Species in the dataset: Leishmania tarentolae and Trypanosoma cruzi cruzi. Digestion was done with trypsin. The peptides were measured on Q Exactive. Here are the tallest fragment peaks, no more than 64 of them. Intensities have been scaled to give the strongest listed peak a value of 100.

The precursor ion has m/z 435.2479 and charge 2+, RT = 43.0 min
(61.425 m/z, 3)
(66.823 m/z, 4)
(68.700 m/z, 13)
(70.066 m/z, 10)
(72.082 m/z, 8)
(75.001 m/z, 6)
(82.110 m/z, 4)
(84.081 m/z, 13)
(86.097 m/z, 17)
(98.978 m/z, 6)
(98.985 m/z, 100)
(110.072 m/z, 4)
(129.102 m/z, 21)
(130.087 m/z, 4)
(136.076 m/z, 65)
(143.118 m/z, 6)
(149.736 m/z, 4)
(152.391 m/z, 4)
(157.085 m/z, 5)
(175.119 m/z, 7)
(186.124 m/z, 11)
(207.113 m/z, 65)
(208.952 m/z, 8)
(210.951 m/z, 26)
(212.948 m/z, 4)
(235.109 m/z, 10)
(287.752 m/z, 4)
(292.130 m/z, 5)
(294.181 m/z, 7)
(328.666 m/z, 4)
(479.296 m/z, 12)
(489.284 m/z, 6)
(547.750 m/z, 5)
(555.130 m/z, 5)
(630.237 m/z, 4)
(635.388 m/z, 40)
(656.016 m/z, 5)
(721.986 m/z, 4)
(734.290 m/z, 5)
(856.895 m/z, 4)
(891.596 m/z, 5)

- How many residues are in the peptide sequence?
  Peptide length = 8 residues.

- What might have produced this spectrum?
    AYGVGKFK	90%

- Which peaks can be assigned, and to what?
  y_2 (294.181), y_4 (479.296), y_6 (635.388), b_2 (235.109), b_3 (292.130), y_1-H2O (129.102), y_1-NH3 (130.087), a_2 (207.113), V immonium (72.082), K-NH3 immonium (84.081), Y immonium (136.076)

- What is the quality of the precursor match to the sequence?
  The m/z should be 435.2476 in theory, so the error is +0.6 ppm.

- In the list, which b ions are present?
  b2 and b3.

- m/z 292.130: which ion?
  The ion b_3 gives the peak at m/z 292.130; it corresponds to the first 3 residues (AYG), charge 1+.

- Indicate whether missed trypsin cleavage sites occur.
  1 missed: after K6.